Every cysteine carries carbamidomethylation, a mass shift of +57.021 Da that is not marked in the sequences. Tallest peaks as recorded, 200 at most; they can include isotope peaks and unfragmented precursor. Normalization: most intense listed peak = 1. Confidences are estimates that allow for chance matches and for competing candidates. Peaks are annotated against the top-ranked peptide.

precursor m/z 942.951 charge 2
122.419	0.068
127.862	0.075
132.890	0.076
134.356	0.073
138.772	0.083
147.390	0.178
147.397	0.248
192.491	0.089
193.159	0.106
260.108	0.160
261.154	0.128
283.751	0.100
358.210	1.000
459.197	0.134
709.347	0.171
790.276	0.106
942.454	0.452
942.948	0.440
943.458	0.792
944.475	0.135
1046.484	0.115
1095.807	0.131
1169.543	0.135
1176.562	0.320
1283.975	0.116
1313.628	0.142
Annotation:
261.154: y2 +NK
358.210: y3 +P
1176.562: y11
1313.628: y12 +H
260.108: b2 +MQ
459.197: b4 +AQ
709.347: b6 +LH
1169.543: b10
942.948: parent++
943.458: parent++ isotope
Match: MQAQLHMTDIADATPNK
Assignment confidence: 0.90
Bonds covered: 7 of 16; Neutral mass: 1883.887 Da

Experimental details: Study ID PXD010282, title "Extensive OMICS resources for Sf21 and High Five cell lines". Species listed for the study: Spodoptera frugiperda and Trichoplusia ni. Sample conditions: strain: High Five; material: cells; extract: tryptic peptides, high pH reversed-phase prefractionated; method: MaxQuant Andromeda peak list, HCD FTMS. Protease for the digest: trypsin. Fragment m/z values are singly charged equivalents where a charge could be assigned, and as recorded otherwise.